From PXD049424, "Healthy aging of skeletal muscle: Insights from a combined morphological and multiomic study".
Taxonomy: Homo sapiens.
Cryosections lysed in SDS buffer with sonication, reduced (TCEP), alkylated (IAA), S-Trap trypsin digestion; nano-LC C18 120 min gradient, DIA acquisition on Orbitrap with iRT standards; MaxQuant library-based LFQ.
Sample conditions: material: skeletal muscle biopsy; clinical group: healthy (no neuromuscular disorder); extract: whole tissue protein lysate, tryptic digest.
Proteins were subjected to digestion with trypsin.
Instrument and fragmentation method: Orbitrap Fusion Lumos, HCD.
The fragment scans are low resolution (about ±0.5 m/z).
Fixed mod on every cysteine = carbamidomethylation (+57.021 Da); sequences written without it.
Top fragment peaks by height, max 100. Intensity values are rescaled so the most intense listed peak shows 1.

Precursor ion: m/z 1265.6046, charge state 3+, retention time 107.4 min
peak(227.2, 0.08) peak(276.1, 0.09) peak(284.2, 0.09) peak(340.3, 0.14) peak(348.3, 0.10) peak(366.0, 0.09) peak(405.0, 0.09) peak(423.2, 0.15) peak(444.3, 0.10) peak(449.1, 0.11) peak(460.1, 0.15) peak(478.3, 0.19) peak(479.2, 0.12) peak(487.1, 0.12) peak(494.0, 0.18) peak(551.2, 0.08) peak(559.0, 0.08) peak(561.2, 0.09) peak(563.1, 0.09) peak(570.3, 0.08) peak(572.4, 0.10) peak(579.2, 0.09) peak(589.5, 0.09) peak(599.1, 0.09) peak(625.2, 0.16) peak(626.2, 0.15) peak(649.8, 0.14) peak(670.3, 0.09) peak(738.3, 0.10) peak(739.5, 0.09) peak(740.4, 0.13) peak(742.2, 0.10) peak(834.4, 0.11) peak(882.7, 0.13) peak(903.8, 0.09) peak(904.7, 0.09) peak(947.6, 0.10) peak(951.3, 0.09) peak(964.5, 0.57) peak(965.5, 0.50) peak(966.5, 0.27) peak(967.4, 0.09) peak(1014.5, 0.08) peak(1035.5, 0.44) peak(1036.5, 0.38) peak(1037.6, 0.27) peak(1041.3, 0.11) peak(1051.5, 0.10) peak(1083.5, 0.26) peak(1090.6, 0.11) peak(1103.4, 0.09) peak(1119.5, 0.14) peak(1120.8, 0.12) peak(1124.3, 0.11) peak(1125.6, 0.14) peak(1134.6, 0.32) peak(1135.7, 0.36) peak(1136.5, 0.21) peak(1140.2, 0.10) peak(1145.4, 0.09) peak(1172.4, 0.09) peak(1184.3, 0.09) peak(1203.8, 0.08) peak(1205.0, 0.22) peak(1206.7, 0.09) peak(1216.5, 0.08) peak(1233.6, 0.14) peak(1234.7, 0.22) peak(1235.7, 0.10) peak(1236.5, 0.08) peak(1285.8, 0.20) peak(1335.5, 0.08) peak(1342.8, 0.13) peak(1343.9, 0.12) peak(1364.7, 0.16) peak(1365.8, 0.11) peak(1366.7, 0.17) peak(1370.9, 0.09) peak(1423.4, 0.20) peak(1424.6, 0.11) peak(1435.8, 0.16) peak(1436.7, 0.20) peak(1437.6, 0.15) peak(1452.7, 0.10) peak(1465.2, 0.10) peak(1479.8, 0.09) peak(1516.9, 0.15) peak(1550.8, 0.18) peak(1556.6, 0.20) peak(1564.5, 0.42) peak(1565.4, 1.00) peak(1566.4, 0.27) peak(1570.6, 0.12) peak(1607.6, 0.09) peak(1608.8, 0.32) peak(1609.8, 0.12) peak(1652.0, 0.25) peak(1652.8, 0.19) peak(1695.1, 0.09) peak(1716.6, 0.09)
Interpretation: DSYGASSPWCDYQLRPN[+0.9840]FTIAMVVAPELFTTEK - 45%; alternatively DSYGASSPWCDYQ[+0.9840]LRPNFTIAMVVAPELFTTEK - 25%; alternatively DSYGASSPWCDYQLRPNFTIAMVVAPELFTTEK picked at isotope +1 - 5%
Fragment assignments for the leading candidate:
m/z 276.1: y2 +EK
m/z 478.3: y4 +TT
m/z 625.2: y5 +F
m/z 738.3: y6 +L
m/z 964.5: y8 +PE
m/z 1035.5: y9 +A
m/z 1134.6: y10 +V
m/z 1233.6: y11 +V
m/z 1364.7: y12 +M
m/z 1435.8: y13 +A
m/z 1203.8: y21^2
m/z 1342.8: y23^2 +DY
m/z 1564.5: y26^2 +PWC
m/z 423.2: b4
m/z 951.3: b9
m/z 1365.8: y12 M+1